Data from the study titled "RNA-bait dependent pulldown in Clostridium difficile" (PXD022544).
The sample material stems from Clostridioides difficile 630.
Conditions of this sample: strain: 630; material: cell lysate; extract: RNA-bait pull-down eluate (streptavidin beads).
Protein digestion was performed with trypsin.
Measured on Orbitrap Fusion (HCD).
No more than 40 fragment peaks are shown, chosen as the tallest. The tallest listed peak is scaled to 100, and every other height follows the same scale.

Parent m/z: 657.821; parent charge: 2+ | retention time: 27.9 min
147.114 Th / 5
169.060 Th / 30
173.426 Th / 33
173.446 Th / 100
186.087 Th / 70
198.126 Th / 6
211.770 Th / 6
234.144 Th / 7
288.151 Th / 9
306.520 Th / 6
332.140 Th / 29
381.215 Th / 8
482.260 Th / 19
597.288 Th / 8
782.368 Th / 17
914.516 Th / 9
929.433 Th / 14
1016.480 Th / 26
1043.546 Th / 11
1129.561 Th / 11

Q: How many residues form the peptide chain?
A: Peptide length = 12 residues.

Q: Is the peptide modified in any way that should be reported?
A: Nope.

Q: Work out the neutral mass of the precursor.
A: 1313.627 Da; that is (m/z − 1.00728) times 2.

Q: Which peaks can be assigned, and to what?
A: 147.114 y1 +K, 234.144 y2 +S, 381.215 y3 +F, 482.260 y4 +T, 597.288 y5 +D, 782.368 y7 +NA, 929.433 y8 +F, 1016.480 y9 +S, 1129.561 y10 +I, 186.087 b2 +GQ, 169.060 b2-NH3

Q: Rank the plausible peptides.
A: GQISFNADTFSK
Assignment confidence: almost certain, 99%
Alternatives: none close

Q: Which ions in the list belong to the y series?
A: y1, y2, y3, y4, y5, y7, y8, y9 and y10.